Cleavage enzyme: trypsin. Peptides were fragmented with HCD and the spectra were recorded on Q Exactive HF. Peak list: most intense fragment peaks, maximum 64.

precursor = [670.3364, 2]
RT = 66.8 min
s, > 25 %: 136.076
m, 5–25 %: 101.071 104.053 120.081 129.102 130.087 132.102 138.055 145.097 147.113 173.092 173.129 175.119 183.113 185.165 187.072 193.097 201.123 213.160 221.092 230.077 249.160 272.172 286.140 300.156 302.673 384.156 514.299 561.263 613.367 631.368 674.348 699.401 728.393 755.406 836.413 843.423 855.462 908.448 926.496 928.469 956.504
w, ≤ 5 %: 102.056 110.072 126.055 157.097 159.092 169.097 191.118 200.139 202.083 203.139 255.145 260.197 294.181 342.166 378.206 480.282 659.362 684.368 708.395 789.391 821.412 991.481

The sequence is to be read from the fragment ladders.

The precursor's neutral mass is 1338.658 Da, given m/z 670.3364 and charge 2+.

The y series goes from the C-terminus, and its starting value is water plus a proton (19.018):
y1 175.119: +156.101 = R
y2 272.172: +97.053 = P
y4 514.299: +242.127 = a mass that would fit E + L/I, or K + N
y5 613.367: +99.068 = V
y6 728.393: +115.026 = D
y7 843.423: +115.030 = D
y8 956.504: +113.081 = L/I
Difference between MH+ and the last y ion: 383.16 = residues not identified by this step

The b series is read from the N-terminus and starts from a proton (1.007):
b2 221.092: +220.085 = a mass that would fit G + Y
b3 384.156: +163.064 = Y

These steps get as far as <220.085>YLDDV<242.127>PR, leaving the gaps open. L stands for leucine or isoleucine, which have the same mass.

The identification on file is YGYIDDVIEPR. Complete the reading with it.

Gap 220.085 -> YG (220.085)
Gap 242.127 -> IE (242.127)
Peptide mass: 1338.646 Da (calculated).

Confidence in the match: highly likely, 90%
Peak assignments:
| m/z | ion |
|---|---|
| 136.076 | Y immonium |
| 272.172 | y2 |
| 843.423 | y7 |
| 221.092 | b2 |
| 384.156 | b3 |
| 956.504 | y8 |
| 613.367 | y5 |
| 175.119 | y1 |
| 728.393 | y6 |
| 514.299 | y4 |
| 193.097 | a2 |
| 102.056 | E immonium |
| 255.145 | y2-17 |